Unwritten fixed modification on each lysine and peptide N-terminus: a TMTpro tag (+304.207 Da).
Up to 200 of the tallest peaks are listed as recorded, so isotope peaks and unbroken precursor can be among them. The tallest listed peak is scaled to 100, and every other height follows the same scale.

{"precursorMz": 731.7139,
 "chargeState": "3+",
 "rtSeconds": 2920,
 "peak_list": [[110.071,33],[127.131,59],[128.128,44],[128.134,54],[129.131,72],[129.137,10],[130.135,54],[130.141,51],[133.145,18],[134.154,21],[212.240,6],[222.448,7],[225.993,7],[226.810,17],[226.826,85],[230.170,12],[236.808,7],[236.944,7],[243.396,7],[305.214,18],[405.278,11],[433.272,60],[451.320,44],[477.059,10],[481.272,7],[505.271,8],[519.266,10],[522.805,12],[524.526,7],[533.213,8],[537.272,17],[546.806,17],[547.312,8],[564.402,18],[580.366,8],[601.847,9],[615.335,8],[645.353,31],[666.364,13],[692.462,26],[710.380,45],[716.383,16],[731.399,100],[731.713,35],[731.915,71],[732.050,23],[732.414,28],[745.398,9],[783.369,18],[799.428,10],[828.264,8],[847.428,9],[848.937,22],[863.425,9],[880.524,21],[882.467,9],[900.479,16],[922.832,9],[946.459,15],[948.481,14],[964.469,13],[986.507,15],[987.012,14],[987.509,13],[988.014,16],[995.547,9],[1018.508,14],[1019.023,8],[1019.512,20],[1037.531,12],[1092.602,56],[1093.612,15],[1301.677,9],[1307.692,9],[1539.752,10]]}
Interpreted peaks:
m/z 451.320: y1 +K
m/z 564.402: y2 +I
m/z 692.462: y3 +Q
m/z 880.524: y5 +GM
m/z 995.547: y6 +D
m/z 1092.602: y7 +P
m/z 546.806: y7^2+
m/z 615.335: y8^2+ +H
m/z 433.272: b1 +Q
m/z 645.353: b3 +PD
m/z 716.383: b4 +A
m/z 863.425: b5 +M[+15.9949]
m/z 964.469: b6 +T
m/z 799.428: b5-64
m/z 900.479: b6-64
m/z 946.459: b6-18
m/z 1037.531: b7-64
m/z 405.278: a1
m/z 710.380: prec-64^3+
m/z 731.713: prec^3+
m/z 110.071: imm. H
m/z 305.214: whole tag
m/z 127.131: reporter
m/z 128.128: reporter
m/z 128.134: reporter
m/z 129.131: reporter
m/z 129.137: reporter
m/z 130.135: reporter
m/z 130.141: reporter
m/z 133.145: reporter
m/z 134.154: reporter
m/z 547.312: y7^2+ isotope
m/z 732.050: prec^3+ isotope
m/z 1093.612: y7 isotope
Leading candidate: QPDAM[+15.9949]THPDGMQIK
Est. probability: 99%
Alternatives: none
Molecular formula: C81[13C]14H155N21[15N]4O29S2; Theoretical neutral mass: 2192.1215 Da; Explained intensity: 58%; Bond coverage: 11 of 13

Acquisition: The proteins were cleaved with trypsin. The measurements were made on Orbitrap Fusion Lumos.